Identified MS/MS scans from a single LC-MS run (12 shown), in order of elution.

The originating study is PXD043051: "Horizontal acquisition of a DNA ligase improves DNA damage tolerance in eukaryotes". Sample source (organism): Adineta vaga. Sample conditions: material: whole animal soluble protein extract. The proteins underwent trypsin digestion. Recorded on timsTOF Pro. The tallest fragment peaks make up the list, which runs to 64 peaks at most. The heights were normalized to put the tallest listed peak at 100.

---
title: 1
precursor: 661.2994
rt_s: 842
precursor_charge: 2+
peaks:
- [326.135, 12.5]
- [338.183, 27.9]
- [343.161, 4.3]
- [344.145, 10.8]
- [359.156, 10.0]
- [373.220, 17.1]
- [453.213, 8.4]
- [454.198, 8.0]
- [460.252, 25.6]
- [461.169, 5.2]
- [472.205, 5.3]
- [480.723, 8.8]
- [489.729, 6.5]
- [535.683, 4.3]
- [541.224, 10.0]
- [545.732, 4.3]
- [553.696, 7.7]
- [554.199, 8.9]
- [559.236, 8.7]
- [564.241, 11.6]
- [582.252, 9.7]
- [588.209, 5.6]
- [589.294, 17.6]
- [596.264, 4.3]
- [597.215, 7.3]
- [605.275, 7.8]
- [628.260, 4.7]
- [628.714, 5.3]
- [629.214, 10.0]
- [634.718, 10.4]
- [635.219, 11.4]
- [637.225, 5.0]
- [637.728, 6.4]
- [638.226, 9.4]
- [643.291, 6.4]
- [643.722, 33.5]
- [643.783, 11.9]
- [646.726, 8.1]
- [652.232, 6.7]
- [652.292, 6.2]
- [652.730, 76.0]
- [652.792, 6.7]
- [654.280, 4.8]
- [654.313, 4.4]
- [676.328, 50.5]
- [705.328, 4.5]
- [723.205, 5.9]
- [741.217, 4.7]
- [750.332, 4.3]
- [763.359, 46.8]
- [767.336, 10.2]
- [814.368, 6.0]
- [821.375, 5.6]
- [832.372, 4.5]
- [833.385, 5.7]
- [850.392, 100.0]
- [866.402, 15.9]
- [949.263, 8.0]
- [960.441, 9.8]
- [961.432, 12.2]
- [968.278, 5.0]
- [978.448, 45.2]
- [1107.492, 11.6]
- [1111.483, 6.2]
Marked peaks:
mz,ion
373.220,y3
460.252,y4
589.294,y5
676.328,y6
763.359,y7
850.392,y8
978.448,y9
489.729,y9^2
1107.492,y10
344.145,b3
472.205,b4
559.236,b5
832.372,y8-18
960.441,y9-18
961.432,y9-17
480.723,y9-18^2
545.732,y10-17^2
596.264,y11-17^2
326.135,b3-18
454.198,b4-18
541.224,b5-18
628.260,b6-18
652.292,precursor-18^2
359.156,internal TEQ
652.792,precursor-18^2 iso1
Suggested sequence: (+42.01)-ATEQSSSESPTR
Conf.: very high
Chemical formula: C51H84N16O25 | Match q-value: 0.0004 | Residues whose order the peaks leave open: A1-T2, P10-R12

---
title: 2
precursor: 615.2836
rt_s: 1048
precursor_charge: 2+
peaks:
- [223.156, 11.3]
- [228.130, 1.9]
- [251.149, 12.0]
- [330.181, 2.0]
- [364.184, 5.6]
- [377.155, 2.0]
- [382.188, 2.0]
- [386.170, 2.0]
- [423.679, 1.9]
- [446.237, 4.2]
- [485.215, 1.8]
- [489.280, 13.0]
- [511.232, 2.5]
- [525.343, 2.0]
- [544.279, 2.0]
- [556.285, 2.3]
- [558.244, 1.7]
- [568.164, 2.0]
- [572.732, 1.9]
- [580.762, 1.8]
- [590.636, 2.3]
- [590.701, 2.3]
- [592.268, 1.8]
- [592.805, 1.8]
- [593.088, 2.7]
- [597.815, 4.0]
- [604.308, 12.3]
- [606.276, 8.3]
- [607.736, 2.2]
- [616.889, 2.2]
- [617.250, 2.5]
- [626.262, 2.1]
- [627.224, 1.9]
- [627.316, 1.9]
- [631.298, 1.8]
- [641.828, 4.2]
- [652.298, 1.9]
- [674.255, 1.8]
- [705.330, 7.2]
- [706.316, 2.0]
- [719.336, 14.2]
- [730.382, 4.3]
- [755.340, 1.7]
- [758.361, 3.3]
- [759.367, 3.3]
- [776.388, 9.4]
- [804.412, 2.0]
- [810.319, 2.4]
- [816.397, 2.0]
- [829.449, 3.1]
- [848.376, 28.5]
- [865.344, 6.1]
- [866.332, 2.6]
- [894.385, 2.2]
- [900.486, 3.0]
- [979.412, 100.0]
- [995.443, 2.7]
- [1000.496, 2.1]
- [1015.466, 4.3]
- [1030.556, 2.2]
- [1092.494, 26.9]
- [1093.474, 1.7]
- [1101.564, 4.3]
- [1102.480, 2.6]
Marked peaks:
mz,ion
489.280,y4
604.308,y5
719.336,y6
848.376,y7
979.412,y8
1092.494,y9
251.149,b2
382.188,b3
511.232,b4
626.262,b5
364.184,b3-18
810.319,b7-18
223.156,a2
606.276,precursor-18^2
Suggested sequence: HIMEDDSNLR
Conf.: very high
Chemical formula: C49H80N16O19S | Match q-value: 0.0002 | Residues whose order the peaks leave open: S7-R10

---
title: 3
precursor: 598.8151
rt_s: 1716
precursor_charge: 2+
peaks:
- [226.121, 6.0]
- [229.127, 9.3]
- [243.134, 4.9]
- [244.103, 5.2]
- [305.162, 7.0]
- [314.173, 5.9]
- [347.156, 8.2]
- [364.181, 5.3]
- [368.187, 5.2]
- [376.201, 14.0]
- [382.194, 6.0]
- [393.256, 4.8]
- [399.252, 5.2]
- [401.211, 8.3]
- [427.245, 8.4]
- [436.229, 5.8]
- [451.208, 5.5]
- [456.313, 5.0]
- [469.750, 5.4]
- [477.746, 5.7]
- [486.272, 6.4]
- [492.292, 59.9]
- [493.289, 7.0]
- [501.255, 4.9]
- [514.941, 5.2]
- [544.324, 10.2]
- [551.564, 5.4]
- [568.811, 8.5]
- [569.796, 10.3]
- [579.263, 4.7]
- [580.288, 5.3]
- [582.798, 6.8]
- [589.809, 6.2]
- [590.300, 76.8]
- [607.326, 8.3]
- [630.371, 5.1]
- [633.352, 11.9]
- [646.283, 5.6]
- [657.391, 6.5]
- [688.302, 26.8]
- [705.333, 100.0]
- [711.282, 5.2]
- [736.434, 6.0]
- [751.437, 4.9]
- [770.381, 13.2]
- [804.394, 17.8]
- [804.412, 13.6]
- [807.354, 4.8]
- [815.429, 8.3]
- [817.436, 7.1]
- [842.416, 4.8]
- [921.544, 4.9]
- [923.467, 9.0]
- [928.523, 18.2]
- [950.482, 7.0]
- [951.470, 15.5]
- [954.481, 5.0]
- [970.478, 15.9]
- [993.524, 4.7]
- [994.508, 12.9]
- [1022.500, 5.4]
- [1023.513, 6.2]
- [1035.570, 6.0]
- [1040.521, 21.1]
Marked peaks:
mz,ion
492.292,y4
607.326,y5
770.381,y6
1040.521,y10
427.245,b5
590.300,b6
705.333,b7
804.394,b8
951.470,b9
1022.500,b10
229.127,y2-17
376.201,y3-17
688.302,b7-17
994.508,a10
589.809,precursor-18^2
Suggested sequence: RAGAAYDVFAR
Conf.: very high
Chemical formula: C53H81N17O15 | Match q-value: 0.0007 | Residues whose order the peaks leave open: A2-A5

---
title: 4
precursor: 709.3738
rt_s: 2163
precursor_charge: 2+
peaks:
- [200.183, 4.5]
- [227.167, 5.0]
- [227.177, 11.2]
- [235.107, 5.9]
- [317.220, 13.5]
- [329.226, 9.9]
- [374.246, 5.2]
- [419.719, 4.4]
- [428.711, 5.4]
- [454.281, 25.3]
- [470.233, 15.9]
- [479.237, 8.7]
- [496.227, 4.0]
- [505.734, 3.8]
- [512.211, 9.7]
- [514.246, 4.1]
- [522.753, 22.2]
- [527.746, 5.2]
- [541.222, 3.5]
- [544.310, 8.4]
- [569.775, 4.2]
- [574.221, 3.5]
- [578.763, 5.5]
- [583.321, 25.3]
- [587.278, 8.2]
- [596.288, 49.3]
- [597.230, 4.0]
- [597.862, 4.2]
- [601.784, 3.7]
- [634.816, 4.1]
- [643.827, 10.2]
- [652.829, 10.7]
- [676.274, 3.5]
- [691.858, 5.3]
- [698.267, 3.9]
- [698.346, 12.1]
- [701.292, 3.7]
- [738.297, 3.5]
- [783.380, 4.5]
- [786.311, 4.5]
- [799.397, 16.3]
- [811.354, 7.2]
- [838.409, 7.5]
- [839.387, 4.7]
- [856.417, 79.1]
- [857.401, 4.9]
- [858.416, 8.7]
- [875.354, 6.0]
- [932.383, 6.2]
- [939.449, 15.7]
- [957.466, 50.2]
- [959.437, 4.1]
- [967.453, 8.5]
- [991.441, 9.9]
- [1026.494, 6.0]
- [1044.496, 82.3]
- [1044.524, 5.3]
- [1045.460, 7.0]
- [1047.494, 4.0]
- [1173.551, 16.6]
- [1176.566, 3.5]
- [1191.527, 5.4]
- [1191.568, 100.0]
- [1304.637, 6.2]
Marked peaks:
mz,ion
317.220,y3
454.281,y4
583.321,y5
698.346,y6
799.397,y7
856.417,y8
428.711,y8^2
957.466,y9
479.237,y9^2
1044.496,y10
522.753,y10^2
1191.568,y11
596.288,y11^2
1304.637,y12
652.829,y12^2
227.177,b2
374.246,b3
838.409,y8-18
839.387,y8-17
939.449,y9-18
470.233,y9-18^2
1026.494,y10-18
1173.551,y11-18
587.278,y11-18^2
643.827,y12-18^2
544.310,b5-18
235.107,internal FS
Suggested sequence: IIFSTGTDEHGLK
Conf.: very high
Chemical formula: C63H100N16O21 | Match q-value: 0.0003 | Residues whose order the peaks leave open: G11-K13

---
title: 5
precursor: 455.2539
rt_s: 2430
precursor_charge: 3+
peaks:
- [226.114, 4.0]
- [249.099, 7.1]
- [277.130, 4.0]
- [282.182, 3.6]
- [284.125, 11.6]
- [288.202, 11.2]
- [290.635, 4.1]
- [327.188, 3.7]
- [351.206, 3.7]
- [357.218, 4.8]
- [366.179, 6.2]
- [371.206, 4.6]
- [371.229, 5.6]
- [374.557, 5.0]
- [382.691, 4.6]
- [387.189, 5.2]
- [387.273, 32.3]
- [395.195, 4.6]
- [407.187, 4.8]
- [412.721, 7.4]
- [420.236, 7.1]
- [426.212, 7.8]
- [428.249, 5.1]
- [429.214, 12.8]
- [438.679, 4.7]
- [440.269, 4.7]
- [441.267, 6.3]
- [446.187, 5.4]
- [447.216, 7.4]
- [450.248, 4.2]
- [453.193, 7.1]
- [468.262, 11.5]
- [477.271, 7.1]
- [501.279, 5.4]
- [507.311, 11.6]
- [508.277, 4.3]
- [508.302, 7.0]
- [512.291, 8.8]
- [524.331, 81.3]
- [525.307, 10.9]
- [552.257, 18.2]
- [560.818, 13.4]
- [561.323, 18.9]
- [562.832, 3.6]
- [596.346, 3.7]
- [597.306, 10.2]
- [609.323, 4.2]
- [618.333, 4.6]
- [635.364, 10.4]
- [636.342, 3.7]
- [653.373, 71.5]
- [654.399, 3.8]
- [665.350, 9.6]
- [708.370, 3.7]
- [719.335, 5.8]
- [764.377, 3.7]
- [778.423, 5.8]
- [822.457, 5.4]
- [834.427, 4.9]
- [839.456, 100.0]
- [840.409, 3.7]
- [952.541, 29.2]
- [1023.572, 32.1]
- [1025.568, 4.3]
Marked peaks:
mz,ion
288.202,y2
387.273,y3
524.331,y4
653.373,y5
327.188,y5^2
839.456,y6
420.236,y6^2
952.541,y7
1023.572,y8
512.291,y8^2
560.818,y9^2
618.333,y10^2
525.307,b5
507.311,y4-17
635.364,y5-18
636.342,y5-17
468.262,y7-17^2
609.323,y10-18^2
395.195,b4-17
508.277,b5-17
282.182,internal PAL
284.125,internal DPA
366.179,internal EHV
371.206,internal ALW
429.214,internal LWE
453.193,internal WEH
552.257,internal WEHV
597.306,internal PALWE
Suggested sequence: KDPALWEHVLR
Conf.: very high
Chemical formula: C63H98N18O16 | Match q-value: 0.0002 | Residues whose order the peaks leave open: L10-R11

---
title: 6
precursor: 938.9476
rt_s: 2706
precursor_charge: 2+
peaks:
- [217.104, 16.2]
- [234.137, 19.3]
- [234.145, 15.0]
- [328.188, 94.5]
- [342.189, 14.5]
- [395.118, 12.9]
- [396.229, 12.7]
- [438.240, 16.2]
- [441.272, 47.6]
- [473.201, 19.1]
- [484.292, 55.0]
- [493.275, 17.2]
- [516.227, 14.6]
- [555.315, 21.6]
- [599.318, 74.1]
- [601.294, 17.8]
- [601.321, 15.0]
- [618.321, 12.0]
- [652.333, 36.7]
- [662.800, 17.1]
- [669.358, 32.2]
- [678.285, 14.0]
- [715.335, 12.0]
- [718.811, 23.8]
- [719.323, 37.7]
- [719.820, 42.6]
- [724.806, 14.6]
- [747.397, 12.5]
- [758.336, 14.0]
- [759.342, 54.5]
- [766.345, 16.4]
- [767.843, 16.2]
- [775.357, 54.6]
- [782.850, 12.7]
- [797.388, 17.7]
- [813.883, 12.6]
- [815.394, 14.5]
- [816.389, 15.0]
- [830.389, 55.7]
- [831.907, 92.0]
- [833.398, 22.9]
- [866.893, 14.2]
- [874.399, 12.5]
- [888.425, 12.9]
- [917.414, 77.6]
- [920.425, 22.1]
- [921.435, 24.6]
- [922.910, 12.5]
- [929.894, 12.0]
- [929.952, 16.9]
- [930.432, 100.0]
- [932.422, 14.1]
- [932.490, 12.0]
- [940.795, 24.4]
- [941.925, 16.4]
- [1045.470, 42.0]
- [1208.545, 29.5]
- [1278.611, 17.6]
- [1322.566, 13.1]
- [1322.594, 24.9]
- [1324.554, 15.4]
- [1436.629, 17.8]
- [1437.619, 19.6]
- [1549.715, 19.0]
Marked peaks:
mz,ion
234.145,y2
484.292,y4
599.318,y5
759.342,y6
830.389,y7
917.414,y8
1045.470,y9
1208.545,y10
1322.566,y11
1436.629,y12
718.811,y12^2
1549.715,y13
775.357,y13^2
831.907,y14^2
328.188,b3
441.272,b4
555.315,b5
669.358,b6
766.345,y13-18^2
652.333,b6-17
815.394,b7-17
929.952,precursor-18^2
930.432,precursor-17^2
Suggested sequence: DVLLNNYQSAC(+57.02)DHLSK
Conf.: very high
Chemical formula: C79H125N23O28S | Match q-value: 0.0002 | Residues whose order the peaks leave open: D1-V2, H13-L14, S15-K16

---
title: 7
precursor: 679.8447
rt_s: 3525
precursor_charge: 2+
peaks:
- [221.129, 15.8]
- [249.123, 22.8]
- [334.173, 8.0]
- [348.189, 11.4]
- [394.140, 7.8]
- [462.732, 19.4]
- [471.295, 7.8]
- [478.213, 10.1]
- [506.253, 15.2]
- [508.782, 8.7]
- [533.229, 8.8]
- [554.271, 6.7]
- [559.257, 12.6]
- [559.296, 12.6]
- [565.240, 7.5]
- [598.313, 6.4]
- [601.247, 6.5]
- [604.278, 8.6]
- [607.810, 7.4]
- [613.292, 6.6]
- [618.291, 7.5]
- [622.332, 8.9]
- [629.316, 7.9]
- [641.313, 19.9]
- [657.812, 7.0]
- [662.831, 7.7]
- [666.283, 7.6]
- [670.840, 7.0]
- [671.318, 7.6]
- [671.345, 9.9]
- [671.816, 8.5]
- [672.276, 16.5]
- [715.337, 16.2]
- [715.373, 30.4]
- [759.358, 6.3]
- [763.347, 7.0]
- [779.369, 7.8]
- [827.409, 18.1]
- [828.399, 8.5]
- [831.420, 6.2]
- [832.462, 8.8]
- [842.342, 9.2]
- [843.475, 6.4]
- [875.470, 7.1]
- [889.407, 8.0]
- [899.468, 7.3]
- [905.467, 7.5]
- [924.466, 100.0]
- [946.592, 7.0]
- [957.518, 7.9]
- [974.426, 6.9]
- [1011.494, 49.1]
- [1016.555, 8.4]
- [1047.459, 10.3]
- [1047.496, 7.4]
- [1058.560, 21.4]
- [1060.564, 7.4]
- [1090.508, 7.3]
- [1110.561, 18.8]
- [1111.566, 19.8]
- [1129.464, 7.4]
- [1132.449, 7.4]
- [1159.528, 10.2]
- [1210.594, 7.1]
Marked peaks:
mz,ion
554.271,y4
641.313,y5
827.409,y7
924.466,y8
462.732,y8^2
1011.494,y9
506.253,y9^2
1110.561,y10
629.316,y11^2
249.123,b2
348.189,b3
221.129,a2
670.840,precursor-18^2
671.318,precursor-17^2
671.345,precursor-18^2 iso1
671.816,precursor-17^2 iso1
1111.566,y10 iso1
Suggested sequence: TFVSPSVSMTFR
Conf.: very high
Chemical formula: C61H95N15O18S | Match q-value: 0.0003 | Residues whose order the peaks leave open: S6-V7, M9-R12

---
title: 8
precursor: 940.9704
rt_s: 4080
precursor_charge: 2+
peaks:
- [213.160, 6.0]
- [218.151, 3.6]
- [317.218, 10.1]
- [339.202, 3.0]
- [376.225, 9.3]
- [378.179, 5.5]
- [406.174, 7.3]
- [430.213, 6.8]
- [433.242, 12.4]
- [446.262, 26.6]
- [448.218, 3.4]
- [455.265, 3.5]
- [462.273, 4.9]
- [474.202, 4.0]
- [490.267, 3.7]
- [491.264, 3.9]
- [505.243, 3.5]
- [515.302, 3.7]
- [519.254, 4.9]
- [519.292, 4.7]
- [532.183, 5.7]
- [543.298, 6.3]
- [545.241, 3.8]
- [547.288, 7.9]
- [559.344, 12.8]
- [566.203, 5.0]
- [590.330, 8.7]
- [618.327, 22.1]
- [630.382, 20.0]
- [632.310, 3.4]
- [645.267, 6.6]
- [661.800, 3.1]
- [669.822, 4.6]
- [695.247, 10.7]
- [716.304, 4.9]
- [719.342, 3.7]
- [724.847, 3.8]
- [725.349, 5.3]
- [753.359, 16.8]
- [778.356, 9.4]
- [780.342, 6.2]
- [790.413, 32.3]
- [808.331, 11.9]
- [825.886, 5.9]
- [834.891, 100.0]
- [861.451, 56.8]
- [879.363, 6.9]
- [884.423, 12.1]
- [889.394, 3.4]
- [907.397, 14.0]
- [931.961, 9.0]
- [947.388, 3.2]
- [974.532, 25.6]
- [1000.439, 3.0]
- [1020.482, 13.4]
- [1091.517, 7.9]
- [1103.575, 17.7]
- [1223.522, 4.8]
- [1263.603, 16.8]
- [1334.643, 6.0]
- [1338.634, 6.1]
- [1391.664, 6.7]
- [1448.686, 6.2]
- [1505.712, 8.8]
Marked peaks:
mz,ion
218.151,y2
317.218,y3
446.262,y4
559.344,y5
630.382,y6
790.413,y7
861.451,y8
974.532,y9
1103.575,y10
1263.603,y11
632.310,y11^2
1334.643,y12
1391.664,y13
1448.686,y14
724.847,y14^2
1505.712,y15
753.359,y15^2
834.891,y16^2
884.423,y17^2
213.160,b2
376.225,b3
433.242,b4
490.267,b5
547.288,b6
618.327,b7
778.356,b8
907.397,b9
1020.482,b10
1091.517,b11
825.886,y16-18^2
889.394,b9-18
462.273,a5
519.292,a6
590.330,a7
931.961,precursor-18^2
474.202,internal AC(+57.02)EI
725.349,y14^2 iso1
Suggested sequence: IVYGGGAC(+57.02)EIAC(+57.02)AIEVAK
Conf.: very high
Chemical formula: C81H133N21O26S2 | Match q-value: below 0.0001 | Residues whose order the peaks leave open: A17-K18

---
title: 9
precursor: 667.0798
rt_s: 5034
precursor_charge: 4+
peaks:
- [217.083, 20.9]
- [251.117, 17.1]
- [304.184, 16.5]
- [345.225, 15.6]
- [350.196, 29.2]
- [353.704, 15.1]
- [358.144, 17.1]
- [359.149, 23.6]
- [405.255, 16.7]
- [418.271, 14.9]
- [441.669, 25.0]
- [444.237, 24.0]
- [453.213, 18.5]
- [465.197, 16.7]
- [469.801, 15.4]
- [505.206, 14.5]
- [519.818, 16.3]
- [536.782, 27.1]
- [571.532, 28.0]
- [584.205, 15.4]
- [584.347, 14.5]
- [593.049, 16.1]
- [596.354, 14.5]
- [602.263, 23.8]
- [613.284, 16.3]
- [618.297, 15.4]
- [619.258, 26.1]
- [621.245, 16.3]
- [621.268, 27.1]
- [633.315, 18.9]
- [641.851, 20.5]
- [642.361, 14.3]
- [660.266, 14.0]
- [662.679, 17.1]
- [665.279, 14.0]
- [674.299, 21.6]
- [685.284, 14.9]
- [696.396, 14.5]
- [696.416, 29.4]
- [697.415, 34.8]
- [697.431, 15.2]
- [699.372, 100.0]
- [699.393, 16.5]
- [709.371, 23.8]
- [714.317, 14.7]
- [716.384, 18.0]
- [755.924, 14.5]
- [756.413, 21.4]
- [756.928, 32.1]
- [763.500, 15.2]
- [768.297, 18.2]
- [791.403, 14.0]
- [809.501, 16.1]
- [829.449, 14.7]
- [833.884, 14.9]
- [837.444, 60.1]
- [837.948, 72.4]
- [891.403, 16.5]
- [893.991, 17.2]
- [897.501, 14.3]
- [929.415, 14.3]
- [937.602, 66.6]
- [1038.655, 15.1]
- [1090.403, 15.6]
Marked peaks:
mz,ion
345.225,y3
696.416,y6
809.501,y7
405.255,y7^2
937.602,y8
1038.655,y9
519.818,y9^2
584.347,y10^2
641.851,y11^2
699.372,y12^2
755.924,y13^2
837.444,y14^2
893.991,y15^2
619.258,b5
251.117,a2
358.144,internal PME
837.948,y14^2 iso1
Suggested sequence: FMQDPMEIYIDDETKLTLHGLR
Conf.: very high
Chemical formula: C118H185N29O37S2 | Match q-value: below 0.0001 | Residues whose order the peaks leave open: F1-P5, M6-E7, T17-H19, G20-R22

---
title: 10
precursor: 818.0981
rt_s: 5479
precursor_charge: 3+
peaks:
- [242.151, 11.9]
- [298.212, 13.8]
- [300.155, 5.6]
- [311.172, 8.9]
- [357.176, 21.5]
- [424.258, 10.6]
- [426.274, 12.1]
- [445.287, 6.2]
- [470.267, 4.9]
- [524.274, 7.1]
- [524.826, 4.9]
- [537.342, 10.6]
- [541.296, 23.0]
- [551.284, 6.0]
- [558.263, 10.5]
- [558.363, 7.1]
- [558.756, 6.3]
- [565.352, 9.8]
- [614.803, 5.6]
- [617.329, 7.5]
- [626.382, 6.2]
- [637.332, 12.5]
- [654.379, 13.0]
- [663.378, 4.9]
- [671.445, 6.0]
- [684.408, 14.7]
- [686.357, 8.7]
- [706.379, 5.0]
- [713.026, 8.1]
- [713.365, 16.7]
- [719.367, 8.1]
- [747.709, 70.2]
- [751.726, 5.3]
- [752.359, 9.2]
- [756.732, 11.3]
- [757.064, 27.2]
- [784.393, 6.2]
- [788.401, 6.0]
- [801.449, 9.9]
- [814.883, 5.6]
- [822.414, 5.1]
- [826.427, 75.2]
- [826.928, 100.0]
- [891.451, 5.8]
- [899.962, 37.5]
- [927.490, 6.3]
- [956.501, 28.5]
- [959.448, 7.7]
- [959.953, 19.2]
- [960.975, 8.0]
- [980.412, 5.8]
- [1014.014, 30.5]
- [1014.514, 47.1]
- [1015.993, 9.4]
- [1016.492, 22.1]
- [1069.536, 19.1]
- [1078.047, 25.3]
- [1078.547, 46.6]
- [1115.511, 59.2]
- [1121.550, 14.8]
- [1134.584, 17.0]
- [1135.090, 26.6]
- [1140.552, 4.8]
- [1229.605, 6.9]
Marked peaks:
mz,ion
637.332,y5
752.359,y6
1115.511,y9
558.263,y9^2
614.803,y10^2
826.427,y14^2
899.962,y15^2
956.501,y16^2
1014.014,y17^2
1078.047,y18^2
1134.584,y19^2
756.732,y19^3
298.212,b3
426.274,b4
541.296,b5
654.379,b6
801.449,b7
891.451,y15-17^2
1069.536,y18-17^2
524.274,b5-17
300.155,internal GEL
311.172,internal PNV
357.176,internal IQD
424.258,internal PNVL
537.342,internal PNVLL
757.064,y19^3 iso1
826.928,y14^2 iso1
1014.514,y17^2 iso1
1078.547,y18^2 iso1
1135.090,y19^2 iso1
Suggested sequence: AIIQDLFPNVLLPEHDYGELR
Conf.: very high
Chemical formula: C113H174N28O33 | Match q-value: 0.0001 | Residues whose order the peaks leave open: A1-I2, P8-L11, P13-H15, Y17-R21

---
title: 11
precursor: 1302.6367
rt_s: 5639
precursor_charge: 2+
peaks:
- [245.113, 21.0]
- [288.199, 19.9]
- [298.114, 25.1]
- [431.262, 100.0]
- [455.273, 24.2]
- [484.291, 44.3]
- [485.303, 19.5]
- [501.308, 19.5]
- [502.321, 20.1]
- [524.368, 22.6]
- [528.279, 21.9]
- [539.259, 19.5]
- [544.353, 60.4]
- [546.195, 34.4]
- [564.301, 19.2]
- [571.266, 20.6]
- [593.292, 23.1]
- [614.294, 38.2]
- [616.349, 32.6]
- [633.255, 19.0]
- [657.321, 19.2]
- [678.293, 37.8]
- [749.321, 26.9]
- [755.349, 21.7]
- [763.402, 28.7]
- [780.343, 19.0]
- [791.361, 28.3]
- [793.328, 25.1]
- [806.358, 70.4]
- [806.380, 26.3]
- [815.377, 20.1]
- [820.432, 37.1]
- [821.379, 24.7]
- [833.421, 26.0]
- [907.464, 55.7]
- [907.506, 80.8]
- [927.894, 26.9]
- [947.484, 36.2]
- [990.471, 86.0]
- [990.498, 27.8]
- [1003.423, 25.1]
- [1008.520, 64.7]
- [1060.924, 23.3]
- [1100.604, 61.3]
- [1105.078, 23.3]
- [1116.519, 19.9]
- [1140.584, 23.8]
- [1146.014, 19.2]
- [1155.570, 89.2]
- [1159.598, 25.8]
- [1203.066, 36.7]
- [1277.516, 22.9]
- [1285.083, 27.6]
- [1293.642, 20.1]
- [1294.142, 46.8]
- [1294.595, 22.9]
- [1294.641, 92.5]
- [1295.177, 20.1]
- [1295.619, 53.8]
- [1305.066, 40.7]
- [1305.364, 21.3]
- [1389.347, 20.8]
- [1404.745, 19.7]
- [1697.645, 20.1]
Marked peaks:
mz,ion
288.199,y2
501.308,y4
616.349,y5
763.402,y6
820.432,y7
907.464,y8
1008.520,y9
1155.570,y10
484.291,y4-17
990.498,y9-18
614.294,b6-18
1293.642,precursor-18^2
1294.142,precursor-17^2
1294.641,precursor-17^2 iso1
Suggested sequence: SITGLC(+57.02)SINNEFIFTSGFDNVIR
Conf.: high
Chemical formula: C115H178N30O37S | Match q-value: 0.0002 | Residues whose order the peaks leave open: S1-I13, N20-V21, I22-R23

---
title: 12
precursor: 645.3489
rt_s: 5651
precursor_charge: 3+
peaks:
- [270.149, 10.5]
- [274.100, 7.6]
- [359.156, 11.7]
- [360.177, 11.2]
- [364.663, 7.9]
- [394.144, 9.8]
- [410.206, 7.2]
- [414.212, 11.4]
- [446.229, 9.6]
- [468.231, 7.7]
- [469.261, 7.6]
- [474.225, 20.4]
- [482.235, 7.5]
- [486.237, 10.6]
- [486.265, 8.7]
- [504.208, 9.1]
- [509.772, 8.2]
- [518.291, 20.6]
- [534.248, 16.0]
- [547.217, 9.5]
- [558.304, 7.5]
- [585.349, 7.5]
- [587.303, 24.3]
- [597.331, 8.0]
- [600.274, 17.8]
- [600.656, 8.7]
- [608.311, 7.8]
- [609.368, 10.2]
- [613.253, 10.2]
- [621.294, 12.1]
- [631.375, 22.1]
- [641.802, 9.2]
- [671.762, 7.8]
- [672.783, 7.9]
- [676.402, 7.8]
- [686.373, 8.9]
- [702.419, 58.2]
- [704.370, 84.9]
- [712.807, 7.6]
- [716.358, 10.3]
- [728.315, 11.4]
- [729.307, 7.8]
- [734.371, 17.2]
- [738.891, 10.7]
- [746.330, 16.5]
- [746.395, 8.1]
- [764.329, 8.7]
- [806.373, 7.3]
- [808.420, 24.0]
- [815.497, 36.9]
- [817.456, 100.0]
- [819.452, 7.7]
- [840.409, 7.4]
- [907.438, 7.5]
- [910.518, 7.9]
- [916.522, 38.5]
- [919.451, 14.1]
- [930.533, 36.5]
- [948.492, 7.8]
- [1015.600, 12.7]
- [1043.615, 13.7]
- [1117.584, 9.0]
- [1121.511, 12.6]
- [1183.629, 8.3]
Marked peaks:
mz,ion
518.291,y5
704.370,y6
817.456,y7
916.522,y8
1015.600,y9
474.225,b5
587.303,b6
734.371,b7
919.451,b9
1117.584,b11
270.149,b3-18
716.358,b7-18
414.212,internal IWN
Suggested sequence: ISSADLFGQVVIWNLSGK
Conf.: high
Chemical formula: C89H140N22O26 | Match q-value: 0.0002 | Residues whose order the peaks leave open: I1-D5, G8-Q9, N14-K18